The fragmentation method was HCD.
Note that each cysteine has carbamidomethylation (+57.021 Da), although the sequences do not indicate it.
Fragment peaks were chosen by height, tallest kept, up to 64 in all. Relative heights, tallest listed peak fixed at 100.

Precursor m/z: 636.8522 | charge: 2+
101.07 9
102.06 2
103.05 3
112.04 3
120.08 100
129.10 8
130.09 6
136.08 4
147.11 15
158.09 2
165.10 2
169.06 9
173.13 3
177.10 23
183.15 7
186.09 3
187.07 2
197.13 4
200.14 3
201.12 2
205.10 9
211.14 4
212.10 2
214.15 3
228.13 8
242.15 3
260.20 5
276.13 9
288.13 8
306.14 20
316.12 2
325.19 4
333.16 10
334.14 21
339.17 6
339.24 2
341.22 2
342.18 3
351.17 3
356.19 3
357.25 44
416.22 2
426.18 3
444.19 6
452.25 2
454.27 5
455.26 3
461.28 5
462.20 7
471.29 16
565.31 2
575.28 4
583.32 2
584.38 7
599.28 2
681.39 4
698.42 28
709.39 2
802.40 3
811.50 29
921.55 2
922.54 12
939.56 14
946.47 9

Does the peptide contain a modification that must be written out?
Yes. Present: acetylation on the N-terminus.

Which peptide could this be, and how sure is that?
* (ac)-SGFQINLNPLK (0.99)

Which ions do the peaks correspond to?
y1 147.11; y2 260.20; y3 357.25; y4 471.29; y5 584.38; y6 698.42; y7 811.50; y8 939.56; b2 187.07; b3 334.14; b4 462.20; b5 575.28; b7 802.40; y1-H2O 129.10; y1-NH3 130.09; y3-H2O 339.24; y4-NH3 454.27; y6-NH3 681.39; y8-NH3 922.54; b2-H2O 169.06; b4-H2O 444.19; a1 102.06; a3 306.14; internal-GF-CO 177.10; internal-PL-CO 183.15; internal-IN-CO 200.14; internal-GF 205.10; internal-PL 211.14; internal-NP 212.10; internal-QI-CO 214.15; internal-IN 228.13; internal-QI 242.15; internal-FQ 276.13; internal-LNP 325.19; internal-GFQ 333.16; internal-INL 341.22; internal-NLN 342.18; internal-QIN 356.19; internal-INLN 455.26; imm Q 101.07; imm F 120.08